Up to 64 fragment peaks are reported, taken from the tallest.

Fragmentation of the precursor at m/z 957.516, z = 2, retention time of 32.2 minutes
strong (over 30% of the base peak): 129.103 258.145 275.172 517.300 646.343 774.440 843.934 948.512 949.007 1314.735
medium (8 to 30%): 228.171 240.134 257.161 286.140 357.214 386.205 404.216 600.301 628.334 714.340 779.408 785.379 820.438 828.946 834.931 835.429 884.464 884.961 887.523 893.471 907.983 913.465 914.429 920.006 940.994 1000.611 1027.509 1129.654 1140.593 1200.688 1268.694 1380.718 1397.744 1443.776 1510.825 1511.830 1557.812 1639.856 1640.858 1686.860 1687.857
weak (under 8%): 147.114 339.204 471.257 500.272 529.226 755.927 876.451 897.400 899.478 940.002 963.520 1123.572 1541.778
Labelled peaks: 129.10 is y1-H2O, 147.11 is y1, 228.17 is b2, 257.16 is y2-H2O, 258.15 is y2-NH3, 275.17 is y2, 339.20 is b3-H2O, 357.21 is b3, 386.21 is y3-H2O, 404.22 is y3, 471.26 is b4, 500.27 is y4-NH3, 517.30 is y4, 600.30 is b5, 628.33 is y5-H2O, 646.34 is y5, 714.34 is b6, 774.44 is y6, 779.41 is y13^2+, 785.38 is b7, 820.44 is b14^2+, 834.93 is y14-H2O^2+, 835.43 is y14-NH3^2+, 843.93 is y14^2+, 884.46 is b15^2+, 884.96 is b15^2+ isotope, 887.52 is y7, 897.40 is b8-NH3, 899.48 is y15-NH3^2+, 907.98 is y15^2+, 914.43 is b8, 948.51 is p-H2O^2+, 949.01 is p-NH3^2+, 1000.61 is y8, 1027.51 is b9, 1123.57 is b10-NH3, 1129.65 is y9, 1140.59 is b10, 1200.69 is y10, 1268.69 is b11, 1314.74 is y11, 1380.72 is b12-NH3, 1397.74 is b12, 1443.78 is y12, 1510.83 is b13, 1511.83 is b13 isotope, 1557.81 is y13, 1639.86 is b14, 1640.86 is b14 isotope, 1686.86 is y14, 1687.86 is y14 isotope
Ranking:
* VKENENAELLKELEQK (confidence 0.99)
PTMs: none
Elemental formula: C82H140N22O30
Theoretical neutral mass: 1913.0106 Da
Matched intensity: 90%
Backbone bonds with an ion: 15 of 15
Species: Homo sapiens
Stretches of unproven order: none

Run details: Origin (species): Homo sapiens. Cleaved with trypsin. Spectra were acquired by HCD fragmentation.